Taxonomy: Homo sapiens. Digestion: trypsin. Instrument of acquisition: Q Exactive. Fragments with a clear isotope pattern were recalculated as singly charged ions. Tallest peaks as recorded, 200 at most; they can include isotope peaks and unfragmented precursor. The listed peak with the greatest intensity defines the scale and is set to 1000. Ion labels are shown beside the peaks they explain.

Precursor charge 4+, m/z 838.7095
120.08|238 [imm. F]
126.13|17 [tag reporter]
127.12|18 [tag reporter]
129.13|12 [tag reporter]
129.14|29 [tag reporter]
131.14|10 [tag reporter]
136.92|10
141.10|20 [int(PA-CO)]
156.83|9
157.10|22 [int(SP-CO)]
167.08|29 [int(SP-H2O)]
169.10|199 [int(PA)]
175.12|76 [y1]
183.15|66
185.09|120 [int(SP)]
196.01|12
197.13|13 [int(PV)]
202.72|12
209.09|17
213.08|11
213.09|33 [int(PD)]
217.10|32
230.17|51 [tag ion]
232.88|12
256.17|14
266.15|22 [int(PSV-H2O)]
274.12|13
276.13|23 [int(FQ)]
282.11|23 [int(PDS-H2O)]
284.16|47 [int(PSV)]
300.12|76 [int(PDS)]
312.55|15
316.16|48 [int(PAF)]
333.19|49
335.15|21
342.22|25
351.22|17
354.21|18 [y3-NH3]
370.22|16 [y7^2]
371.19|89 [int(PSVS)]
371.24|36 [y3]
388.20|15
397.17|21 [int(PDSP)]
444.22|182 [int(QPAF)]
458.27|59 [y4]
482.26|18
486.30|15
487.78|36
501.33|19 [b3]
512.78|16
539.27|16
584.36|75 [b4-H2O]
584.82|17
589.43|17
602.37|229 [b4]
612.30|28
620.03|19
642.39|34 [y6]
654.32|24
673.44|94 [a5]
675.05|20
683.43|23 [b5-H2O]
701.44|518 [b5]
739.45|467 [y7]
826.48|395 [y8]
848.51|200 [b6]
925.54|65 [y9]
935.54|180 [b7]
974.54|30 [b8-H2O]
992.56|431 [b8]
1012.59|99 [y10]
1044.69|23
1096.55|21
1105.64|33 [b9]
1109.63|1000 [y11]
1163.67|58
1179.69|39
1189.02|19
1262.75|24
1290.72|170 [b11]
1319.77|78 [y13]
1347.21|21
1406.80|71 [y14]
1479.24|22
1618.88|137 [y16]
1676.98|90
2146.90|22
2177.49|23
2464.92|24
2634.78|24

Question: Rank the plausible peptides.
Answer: [TMT6plex]-GLTTVFSGIGQPAFQPDSPLPSVSPALSPVR
Chance of being right: 99%
Other possibilities: none

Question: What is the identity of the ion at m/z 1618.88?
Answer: m/z 1618.88: y16, the last 16 residues (PDSPLPSVSPALSPVR), charge 1+.

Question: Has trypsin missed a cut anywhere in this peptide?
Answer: Missed cleavages: none.